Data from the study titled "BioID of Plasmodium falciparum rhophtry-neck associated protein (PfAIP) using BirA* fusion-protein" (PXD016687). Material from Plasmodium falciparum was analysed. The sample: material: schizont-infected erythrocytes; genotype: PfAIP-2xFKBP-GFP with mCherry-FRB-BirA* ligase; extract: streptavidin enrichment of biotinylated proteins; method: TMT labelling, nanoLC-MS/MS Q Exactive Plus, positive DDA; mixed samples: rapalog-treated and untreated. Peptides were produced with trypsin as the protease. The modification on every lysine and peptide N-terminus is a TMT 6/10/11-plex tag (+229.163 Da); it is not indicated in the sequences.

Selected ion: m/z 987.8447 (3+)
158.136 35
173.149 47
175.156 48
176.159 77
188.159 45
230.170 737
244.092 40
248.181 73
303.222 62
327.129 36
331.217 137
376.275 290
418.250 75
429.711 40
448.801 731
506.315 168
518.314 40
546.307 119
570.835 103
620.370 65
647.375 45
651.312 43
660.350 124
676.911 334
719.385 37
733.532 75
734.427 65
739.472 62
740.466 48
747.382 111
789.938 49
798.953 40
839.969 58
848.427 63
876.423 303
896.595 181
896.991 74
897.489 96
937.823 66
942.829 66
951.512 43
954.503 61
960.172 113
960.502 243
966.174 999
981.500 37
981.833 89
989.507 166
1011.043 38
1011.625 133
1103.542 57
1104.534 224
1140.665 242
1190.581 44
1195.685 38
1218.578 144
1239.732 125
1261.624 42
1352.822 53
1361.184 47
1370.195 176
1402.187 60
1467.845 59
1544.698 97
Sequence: TSQNSELN[Deamidated]NM[Oxidation]QDLVEDYKK as its M+1 isotope (confidence 85%)
Mods: deamidation on N8 and oxidation on M10
Calculated mass: 2959.5053 Da
Observed mass: 2960.512 Da (M+1 peak)
Order taken from the database: M10-Q11
Ion assignments: [(230.170, "intact tag"), (244.092, "int QD"), (303.222, "a1"), (331.217, "b1"), (376.275, "y1"), (418.250, "b2"), (448.801, "y3²⁺"), (506.315, "y4²⁺"), (518.314, "a3"), (546.307, "b3"), (570.835, "y5²⁺"), (620.370, "y6²⁺"), (660.350, "b4"), (676.911, "y7²⁺"), (719.385, "a5"), (733.532, "y2"), (734.427, "y8²⁺"), (747.382, "b5"), (789.938, "y9-NH3²⁺"), (848.427, "a6"), (876.423, "b6"), (896.595, "y3"), (966.174, "prec-CH4SO³⁺"), (981.500, "prec-H2O³⁺"), (981.833, "prec-NH3³⁺"), (989.507, "b7"), (1011.625, "y4"), (1104.534, "b8"), (1140.665, "y5"), (1190.581, "a9"), (1218.578, "b9"), (1239.732, "y6"), (1352.822, "y7"), (1467.845, "y8"), (1544.698, "b12-CH4SO")]